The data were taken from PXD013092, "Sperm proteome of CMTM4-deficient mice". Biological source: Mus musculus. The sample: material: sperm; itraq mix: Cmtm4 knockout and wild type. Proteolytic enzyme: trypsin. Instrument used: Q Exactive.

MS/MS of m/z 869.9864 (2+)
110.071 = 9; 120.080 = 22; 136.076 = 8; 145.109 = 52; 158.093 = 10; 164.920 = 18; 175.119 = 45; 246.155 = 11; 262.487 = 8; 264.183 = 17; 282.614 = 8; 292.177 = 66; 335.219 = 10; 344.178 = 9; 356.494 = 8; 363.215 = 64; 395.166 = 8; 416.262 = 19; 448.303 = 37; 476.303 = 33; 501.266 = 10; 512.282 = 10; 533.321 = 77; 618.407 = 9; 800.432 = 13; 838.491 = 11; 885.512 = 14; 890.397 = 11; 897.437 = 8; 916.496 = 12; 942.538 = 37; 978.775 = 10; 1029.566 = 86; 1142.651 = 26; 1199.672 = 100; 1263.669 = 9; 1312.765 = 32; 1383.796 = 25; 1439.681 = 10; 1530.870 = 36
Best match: (itraq4)-FALGLSGGSLVSM(ox)LAR
Est. probability: 90%
Calculated monoisotopic mass: 1737.9569 Da; Mass error: +0.8 ppm; Matched intensity: 78%; Bonds covered: 6 of 15; Observed mass: 1737.958 Da; Stretches of unproven order: L5-L14
Annotated peaks: y_1+ = 175.119, y_2+ = 246.155, y_13+ = 1263.669, b_1+ = 292.177, b_2+ = 363.215, b_3+ = 476.303, b_4+ = 533.321, y_1-NH3+ = 158.093, y_9-CH4SO+ = 885.512, y_10-CH4SO+ = 942.538, y_11-CH4SO+ = 1029.566, y_12-CH4SO+ = 1142.651, y_13-CH4SO+ = 1199.672, y_14-CH4SO+ = 1312.765, y_15-CH4SO+ = 1383.796, b_9-H2O+ = 916.496, a_1+ = 264.183, a_2+ = 335.219, a_3+ = 448.303, imm F = 120.080, cleaved tag = 145.109